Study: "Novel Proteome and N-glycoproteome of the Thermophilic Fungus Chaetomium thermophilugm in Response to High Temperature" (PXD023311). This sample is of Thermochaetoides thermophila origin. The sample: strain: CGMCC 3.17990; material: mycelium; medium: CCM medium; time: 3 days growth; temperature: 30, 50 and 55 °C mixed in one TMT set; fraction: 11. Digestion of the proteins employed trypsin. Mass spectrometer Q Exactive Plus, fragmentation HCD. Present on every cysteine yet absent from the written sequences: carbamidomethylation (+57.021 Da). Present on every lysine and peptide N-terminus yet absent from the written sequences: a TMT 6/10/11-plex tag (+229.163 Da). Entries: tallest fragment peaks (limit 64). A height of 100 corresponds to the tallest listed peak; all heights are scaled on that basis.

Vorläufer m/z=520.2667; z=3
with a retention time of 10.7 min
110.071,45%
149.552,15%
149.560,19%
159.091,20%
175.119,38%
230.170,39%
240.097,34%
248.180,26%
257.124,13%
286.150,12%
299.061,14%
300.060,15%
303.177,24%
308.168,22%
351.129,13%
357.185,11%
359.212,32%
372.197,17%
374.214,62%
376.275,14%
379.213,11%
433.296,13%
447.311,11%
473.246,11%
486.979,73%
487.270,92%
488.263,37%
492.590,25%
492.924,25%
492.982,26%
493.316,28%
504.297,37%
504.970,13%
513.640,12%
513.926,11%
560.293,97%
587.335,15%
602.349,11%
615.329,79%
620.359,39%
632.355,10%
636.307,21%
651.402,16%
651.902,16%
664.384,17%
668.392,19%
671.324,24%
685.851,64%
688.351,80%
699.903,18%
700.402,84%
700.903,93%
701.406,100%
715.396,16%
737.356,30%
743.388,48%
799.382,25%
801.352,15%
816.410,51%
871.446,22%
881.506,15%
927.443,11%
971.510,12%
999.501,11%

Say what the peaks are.
y4 560.293
b2 487.270
y5 688.351
b3 615.329
y3 374.214
y6 816.410
b4 743.388
tag ion 230.170
y1 175.119
b1 359.212
y6-NH3 799.382
y2 303.177
y5-NH3 671.324
b5 871.446
immonium W 159.091
a4 715.396
a3 587.335
a6 971.510
y2-NH3 286.150
b6 999.501
y3-NH3 357.185
y7-NH3 927.443

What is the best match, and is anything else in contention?
  EQQQQQWAQR	0.99